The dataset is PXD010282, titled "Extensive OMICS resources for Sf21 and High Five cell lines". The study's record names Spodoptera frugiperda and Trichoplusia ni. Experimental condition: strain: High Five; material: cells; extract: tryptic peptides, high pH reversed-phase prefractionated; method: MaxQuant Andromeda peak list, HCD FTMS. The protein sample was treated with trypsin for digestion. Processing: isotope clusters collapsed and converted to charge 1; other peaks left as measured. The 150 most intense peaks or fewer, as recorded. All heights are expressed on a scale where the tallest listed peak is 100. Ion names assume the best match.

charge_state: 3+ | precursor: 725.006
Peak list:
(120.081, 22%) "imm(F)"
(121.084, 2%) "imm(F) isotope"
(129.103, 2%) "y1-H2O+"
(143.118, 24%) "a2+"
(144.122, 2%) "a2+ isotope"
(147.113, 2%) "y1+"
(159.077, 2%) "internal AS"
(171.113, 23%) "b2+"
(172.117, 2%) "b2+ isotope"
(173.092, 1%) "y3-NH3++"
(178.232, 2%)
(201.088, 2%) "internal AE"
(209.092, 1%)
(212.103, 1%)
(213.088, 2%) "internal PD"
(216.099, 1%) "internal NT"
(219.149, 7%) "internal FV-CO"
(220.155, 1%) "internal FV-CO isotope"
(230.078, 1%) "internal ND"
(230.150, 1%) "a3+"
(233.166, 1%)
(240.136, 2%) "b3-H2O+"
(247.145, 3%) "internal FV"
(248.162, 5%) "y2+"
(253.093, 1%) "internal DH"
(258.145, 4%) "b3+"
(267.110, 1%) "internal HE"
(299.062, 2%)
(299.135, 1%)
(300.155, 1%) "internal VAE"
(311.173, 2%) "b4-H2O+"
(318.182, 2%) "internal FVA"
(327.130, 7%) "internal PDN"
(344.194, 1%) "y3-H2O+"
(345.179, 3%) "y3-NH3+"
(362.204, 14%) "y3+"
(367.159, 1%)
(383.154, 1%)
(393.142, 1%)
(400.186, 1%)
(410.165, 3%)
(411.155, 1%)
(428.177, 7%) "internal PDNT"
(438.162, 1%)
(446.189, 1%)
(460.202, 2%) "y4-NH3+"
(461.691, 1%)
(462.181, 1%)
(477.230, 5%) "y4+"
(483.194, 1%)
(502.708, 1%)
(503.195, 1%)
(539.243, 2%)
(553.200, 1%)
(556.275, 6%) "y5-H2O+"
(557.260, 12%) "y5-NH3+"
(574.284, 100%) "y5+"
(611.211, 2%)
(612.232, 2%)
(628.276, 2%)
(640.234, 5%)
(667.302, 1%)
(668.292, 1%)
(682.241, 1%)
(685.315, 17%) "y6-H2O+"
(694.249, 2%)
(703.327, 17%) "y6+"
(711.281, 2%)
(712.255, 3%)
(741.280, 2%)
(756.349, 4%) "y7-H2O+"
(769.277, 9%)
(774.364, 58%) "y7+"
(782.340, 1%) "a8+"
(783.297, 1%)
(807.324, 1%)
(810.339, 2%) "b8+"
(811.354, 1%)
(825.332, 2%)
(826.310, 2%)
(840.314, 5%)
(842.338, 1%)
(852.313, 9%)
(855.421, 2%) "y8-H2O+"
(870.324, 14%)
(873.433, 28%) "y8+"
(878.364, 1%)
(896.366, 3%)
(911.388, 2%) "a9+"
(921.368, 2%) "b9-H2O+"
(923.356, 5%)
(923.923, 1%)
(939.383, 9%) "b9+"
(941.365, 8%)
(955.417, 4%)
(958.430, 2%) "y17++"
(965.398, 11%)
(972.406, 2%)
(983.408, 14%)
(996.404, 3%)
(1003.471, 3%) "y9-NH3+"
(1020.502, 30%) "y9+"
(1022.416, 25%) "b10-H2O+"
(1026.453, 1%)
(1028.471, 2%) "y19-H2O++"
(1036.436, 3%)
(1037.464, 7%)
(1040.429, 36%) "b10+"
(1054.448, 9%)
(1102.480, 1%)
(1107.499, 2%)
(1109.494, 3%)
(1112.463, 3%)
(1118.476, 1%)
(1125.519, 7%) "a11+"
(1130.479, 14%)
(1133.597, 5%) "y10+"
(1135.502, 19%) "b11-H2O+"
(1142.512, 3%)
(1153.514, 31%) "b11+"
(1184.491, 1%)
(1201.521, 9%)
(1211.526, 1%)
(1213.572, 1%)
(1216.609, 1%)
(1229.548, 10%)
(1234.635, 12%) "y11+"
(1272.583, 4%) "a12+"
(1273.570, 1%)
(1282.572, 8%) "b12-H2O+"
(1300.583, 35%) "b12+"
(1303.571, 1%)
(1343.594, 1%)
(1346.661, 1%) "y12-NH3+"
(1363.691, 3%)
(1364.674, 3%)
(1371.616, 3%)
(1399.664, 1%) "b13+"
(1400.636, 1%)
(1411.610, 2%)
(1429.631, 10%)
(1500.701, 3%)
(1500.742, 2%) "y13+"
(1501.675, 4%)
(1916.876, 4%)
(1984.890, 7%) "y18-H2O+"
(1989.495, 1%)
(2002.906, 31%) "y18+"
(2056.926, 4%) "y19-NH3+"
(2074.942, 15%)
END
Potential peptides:
* VASANDDHETIFVAEPDNTK [0.99]
Mods: none | Chemical formula: C92H141N25O36 | Monoisotopic mass: 2171.9971 Da | Bonds covered: 15 of 19 | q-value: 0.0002 | Protein match: Dolichyl-diphosphooligosaccharide--protein glycosyltransferase subunit 2 (LOC113496346, A0A7E5VSK8) | Position in protein: 427-446 | Taxon: Trichoplusia ni | Observed mass: 2171.996 Da | Order not fixed by the main ion series: V1-A2, A4-D7